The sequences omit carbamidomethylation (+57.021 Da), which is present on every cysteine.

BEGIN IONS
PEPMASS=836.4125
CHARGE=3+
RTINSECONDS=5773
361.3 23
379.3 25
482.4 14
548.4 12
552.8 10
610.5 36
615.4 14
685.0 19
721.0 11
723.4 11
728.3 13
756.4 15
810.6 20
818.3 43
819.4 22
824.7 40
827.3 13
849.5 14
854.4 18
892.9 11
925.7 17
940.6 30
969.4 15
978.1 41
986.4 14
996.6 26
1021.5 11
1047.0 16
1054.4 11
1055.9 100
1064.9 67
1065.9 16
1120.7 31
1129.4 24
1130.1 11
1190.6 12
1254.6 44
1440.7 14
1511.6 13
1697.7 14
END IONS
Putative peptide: AVEEGELLQDAVGEAWSLGSSEPK[Label:13C(6)], 90%
Modifications: a heavy SILAC label on K24
Formula: C102[13C]6H169N27O41
Mass error: -0.6 ppm
Bond coverage: 13 of 23
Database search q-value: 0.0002
Observed mass: 2506.216 Da
Fragment ions:
1055.9  b21-H2O 2+
1064.9  b21 2+
1254.6  b12
978.1  b19 2+
610.5  y6
1120.7  b22-H2O 2+
940.6  b18-H2O 2+
996.6  y9
379.3  y3
1129.4  b22 2+
361.3  y3-H2O
810.6  y8
969.4  b9
756.4  b15 2+
1440.7  b14
1697.7  b16
615.4  b6
849.5  b16 2+
1511.6  b15
728.3  b7
723.4  y7
721.0  b14 2+
1021.5  b20 2+
892.9  b17 2+

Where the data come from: The material is from Mus musculus. Sample conditions: strain: TtT/GF; material: cultured cells; silac mix: vehicle (light) and TGFβ (heavy); fraction: fraction 1. Proteins were digested with trypsin. What were the spectra measured on? LTQ Orbitrap. Expect fragment mass errors of up to 0.5 m/z.